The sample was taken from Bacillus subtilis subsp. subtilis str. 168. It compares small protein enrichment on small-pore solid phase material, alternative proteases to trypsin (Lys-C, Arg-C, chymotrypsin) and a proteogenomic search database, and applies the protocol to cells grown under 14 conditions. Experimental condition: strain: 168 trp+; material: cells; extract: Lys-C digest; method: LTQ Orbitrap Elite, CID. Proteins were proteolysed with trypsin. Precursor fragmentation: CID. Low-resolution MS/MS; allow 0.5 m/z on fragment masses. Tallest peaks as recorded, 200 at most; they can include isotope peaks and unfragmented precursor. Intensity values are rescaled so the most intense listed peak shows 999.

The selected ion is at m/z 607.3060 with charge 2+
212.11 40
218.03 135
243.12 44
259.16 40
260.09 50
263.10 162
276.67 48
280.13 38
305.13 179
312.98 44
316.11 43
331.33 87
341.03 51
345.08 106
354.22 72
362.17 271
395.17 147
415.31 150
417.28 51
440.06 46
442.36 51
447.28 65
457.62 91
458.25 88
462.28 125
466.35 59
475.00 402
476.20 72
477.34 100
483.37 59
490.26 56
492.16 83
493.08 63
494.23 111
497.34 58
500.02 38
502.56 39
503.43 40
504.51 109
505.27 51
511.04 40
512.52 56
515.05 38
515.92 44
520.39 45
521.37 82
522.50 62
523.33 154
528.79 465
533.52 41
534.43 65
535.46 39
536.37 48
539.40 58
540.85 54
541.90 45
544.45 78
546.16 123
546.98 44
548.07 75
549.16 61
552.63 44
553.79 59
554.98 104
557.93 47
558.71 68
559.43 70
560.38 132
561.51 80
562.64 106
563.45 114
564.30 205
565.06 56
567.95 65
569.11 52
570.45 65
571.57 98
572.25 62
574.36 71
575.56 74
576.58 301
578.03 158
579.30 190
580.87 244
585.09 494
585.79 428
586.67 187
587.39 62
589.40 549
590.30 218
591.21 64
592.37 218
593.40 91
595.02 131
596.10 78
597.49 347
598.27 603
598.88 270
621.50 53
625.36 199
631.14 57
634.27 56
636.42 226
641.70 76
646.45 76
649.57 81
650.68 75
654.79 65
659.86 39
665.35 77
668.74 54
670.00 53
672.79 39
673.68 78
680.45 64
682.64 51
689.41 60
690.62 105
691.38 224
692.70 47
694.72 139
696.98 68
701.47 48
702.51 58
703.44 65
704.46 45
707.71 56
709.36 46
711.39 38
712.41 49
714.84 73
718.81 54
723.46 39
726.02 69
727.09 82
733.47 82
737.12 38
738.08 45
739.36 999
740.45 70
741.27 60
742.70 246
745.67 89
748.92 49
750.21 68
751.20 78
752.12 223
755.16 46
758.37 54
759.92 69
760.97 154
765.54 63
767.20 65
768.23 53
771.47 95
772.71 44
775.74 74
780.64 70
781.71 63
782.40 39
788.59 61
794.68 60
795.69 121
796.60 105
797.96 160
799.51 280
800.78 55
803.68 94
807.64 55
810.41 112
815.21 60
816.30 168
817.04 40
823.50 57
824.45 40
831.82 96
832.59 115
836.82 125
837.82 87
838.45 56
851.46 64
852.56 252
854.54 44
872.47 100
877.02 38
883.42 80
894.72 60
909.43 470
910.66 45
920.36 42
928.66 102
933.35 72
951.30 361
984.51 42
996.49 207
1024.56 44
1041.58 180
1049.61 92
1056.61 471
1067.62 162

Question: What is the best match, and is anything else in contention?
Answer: [Carbamyl]-NFGINYMLAK
Match confidence: 0.90

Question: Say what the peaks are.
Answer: y6 (739.36); p-18^2+ (598.27); b5 (589.40); y9 (1056.61); y8 (909.43); y9^2+ (528.79); b4 (475.00); b3 (362.17); y7 (852.56); b5 isotope (590.30); b8 (996.49); y5 (625.36); b2 (305.13); b9 (1067.62); y2 (218.03); y4 (462.28); b3-17 (345.08); b9-18 (1049.61); b4-17 (458.25); y3 (331.33); b7 (883.42); y6 isotope (740.45)

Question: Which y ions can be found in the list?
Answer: y2, y3, y4, y5, y6, y7, y8 and y9.

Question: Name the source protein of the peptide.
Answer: Tyrosine--tRNA ligase 1 (tyrS1, P22326), residues 143 to 152.